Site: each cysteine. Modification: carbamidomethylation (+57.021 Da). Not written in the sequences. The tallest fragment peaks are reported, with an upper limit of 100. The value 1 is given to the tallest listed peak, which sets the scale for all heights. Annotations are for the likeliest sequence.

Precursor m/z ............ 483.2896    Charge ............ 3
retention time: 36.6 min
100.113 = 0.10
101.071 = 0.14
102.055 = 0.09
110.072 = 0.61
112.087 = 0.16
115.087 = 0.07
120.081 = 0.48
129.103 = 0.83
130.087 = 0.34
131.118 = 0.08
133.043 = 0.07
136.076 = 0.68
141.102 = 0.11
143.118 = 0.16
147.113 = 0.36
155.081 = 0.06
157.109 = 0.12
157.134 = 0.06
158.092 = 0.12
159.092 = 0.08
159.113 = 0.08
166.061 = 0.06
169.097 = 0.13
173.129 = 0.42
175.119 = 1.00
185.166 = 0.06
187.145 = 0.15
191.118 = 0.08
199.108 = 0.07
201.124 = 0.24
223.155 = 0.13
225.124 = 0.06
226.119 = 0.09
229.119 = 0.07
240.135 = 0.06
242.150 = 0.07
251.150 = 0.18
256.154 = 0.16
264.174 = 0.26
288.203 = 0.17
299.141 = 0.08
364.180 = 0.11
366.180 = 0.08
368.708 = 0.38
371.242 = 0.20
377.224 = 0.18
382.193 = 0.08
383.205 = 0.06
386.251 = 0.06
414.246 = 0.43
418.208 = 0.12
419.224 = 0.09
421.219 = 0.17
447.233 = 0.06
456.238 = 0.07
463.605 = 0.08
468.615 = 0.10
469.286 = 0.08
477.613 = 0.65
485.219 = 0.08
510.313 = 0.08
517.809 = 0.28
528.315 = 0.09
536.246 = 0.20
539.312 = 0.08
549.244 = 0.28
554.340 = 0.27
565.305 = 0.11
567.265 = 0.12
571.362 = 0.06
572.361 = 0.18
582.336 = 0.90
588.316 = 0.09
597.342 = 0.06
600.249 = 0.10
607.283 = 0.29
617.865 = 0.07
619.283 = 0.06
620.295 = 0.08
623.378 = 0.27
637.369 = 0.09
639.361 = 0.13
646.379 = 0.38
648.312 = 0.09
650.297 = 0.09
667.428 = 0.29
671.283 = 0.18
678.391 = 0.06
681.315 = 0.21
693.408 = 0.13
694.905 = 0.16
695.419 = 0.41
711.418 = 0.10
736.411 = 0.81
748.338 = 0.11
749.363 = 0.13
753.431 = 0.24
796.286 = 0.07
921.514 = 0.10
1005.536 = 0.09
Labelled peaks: y1 = 175.119, y3 = 371.242, y4++ = 264.174, y6 = 753.431, y6++ = 377.224, y8++ = 469.286, y9++ = 517.809, y11++ = 617.865, y12++ = 646.379, b3++ = 158.092, b4 = 414.246, b5++ = 256.154, b6 = 582.336, b7 = 695.419, b9 = 921.514, b10++ = 539.312, b12++ = 637.369, y1-H2O = 157.109, y4-NH3 = 510.313, y5-NH3 = 639.361, y6-NH3 = 736.411, y6-NH3++ = 368.708, b6-NH3 = 565.305, b7-NH3 = 678.391, a4 = 386.251, a6 = 554.340, a7 = 667.428, prec-NH3+++ = 477.613, int PER = 383.205, Imm-E = 102.055, Imm-R-NH3 = 112.087
Proposed peptides: {"RGTVPALPERPVR": "almost certain, 99%"}
Modified residues: none
Elemental formula: C63H110N22O17
Calculated mass: 1446.8419 Da
Backbone bonds with an ion: 10 of 12
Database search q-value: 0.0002
Source protein: Calmodulin-regulated spectrin-associated protein 3 (CAMSAP3, Q9P1Y5)
Residues: 111-123
Measured neutral mass: 1446.847 Da

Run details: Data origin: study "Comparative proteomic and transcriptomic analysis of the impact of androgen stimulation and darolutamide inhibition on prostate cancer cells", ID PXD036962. Material from Homo sapiens was analysed. Sample conditions: strain: VCaP; material: prostate cancer cell line. The protease used was trypsin. Instrument and fragmentation method: Q Exactive Plus, HCD.